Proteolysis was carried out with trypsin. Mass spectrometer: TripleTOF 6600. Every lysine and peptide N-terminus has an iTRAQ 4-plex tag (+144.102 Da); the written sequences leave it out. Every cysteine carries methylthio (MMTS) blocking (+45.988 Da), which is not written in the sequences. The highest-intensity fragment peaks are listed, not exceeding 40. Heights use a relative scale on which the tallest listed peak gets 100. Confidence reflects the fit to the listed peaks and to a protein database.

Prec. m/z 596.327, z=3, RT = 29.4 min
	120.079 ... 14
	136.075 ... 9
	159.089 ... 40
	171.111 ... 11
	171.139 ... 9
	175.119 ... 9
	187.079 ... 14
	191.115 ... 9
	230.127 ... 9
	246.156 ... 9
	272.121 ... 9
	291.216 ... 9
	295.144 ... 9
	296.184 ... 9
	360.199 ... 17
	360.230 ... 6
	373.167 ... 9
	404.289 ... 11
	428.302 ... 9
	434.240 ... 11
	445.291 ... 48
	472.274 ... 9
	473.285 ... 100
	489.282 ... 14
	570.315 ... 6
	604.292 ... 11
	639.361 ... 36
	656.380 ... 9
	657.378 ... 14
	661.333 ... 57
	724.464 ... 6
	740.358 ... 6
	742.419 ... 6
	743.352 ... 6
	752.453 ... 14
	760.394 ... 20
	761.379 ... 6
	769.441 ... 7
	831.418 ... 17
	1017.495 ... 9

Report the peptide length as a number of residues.
Length: 15 residues.

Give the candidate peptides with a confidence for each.
TNIPSIWAVGDVTNR
Chance of being right: 99%

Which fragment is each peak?
immonium W = 159.09; int AV = 171.11; y1+ = 175.12; b1+ = 246.16; int VGD = 272.12; b2+ = 360.20; int GDVT = 373.17; a3+ = 445.29; b3+ = 473.29; y4+ = 489.28; b4+ = 570.32; y5+ = 604.29; b5-H2O+ = 639.36; b5+ = 657.38; y6+ = 661.33; y7-NH3+ = 743.35; b6-H2O+ = 752.45; y7+ = 760.39; y8+ = 831.42; y9+ = 1017.50

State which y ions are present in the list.
y1, y4, y5, y6, y7, y8 and y9.

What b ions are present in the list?
b1, b2, b3, b4 and b5.

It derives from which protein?
Glutathione reductase (COLO4_20266, A0A1R3J0S5), residues 325 to 339.

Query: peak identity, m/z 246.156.
m/z: 246.156 | Ion: b1+ | Description: the first residue (T), charge 1+